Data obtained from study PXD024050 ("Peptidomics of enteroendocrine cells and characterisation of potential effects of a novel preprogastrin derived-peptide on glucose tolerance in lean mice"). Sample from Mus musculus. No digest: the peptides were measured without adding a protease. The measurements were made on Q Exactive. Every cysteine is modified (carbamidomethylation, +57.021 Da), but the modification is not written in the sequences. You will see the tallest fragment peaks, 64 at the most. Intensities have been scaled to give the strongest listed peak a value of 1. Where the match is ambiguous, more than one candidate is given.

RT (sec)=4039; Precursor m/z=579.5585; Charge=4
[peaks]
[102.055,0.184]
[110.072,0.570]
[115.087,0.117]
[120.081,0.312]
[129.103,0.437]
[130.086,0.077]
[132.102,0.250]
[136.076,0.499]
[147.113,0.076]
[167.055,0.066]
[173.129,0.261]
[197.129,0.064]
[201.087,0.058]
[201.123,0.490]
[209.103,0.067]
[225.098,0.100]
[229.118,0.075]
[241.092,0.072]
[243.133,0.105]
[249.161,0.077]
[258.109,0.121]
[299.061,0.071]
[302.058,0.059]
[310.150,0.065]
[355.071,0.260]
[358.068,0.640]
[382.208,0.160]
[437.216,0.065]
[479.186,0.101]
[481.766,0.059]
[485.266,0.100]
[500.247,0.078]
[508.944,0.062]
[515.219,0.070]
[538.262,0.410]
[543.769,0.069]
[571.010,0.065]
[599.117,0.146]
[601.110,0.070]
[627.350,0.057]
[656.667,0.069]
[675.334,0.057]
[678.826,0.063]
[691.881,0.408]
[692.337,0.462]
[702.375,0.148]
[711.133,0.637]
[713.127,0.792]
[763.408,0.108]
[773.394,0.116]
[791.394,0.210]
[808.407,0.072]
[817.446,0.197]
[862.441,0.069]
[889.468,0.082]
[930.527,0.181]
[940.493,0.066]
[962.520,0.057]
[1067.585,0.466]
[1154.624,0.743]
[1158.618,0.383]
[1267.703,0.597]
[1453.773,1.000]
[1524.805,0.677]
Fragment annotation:
y1 +K 147.113
y7 817.446
y8 +I 930.527
y9 +H 1067.585
y10 +S 1154.624
y11 +L 1267.703
y12²⁺ +D 691.881
y13 +A 1453.773
y13³⁺ 485.266
y14 +A 1524.805
y14³⁺ 508.944
y17²⁺ +PGV 889.468
b2 +DI 229.118
b4 +AH 437.216
b5 +T 538.262
b7 +PG 692.337
b8 +V 791.394
b9 +A 862.441
y1-H2O 129.103
y1-NH3 130.086
b8-H2O 773.394
a2 201.123
a8 763.408
internal AH 209.103
internal SH 225.098
internal IE 243.133
internal AAD 258.109
internal AHT 310.150
Imm-E 102.055
Imm-H 110.072
Rank 1: DIAHTPGVAADLSHIETRANVK (confidence 0.99)
Molecular formula: C99H163N31O33
Error: +0.8 ppm
Explained intensity: 58%
Bond coverage: 13 of 21
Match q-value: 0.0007
Precursor neutral mass: 2314.205 Da
Order taken from the database: D1-I2, A3-H4, P6-G7, E16-V21